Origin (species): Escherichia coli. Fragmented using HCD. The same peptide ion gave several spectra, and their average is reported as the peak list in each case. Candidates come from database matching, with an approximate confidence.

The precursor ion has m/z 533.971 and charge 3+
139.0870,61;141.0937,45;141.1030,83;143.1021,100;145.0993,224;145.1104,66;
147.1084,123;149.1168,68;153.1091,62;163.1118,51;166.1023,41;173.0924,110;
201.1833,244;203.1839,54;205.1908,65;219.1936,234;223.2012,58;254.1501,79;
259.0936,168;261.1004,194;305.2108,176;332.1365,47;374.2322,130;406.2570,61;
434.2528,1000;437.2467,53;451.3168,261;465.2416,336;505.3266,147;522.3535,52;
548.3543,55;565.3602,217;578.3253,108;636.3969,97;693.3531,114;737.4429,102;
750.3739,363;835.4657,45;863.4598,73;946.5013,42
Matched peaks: 305.2108 [intact tag], 437.2467 [a1], 451.3168 [y1], 465.2416 [b1], 565.3602 [y2], 578.3253 [b2], 636.3969 [y3], 693.3531 [b3], 737.4429 [y4], 750.3739 [b4], 835.4657 [a5], 863.4598 [b5], 946.5013 [b6-H2O]
Candidate sequences: {"(itraq8)-C(cam)IN(deam)GITANK(itraq8)": "near certain, 99%"}
Modified residues: an iTRAQ 8-plex tag on the N-terminus, carbamidomethylation on C1, deamidation on N3 and an iTRAQ 8-plex tag on K9
Elemental formula: C54[13C]14H118N18[15N]2O21S
Matched intensity: 35%
Order taken from the database: none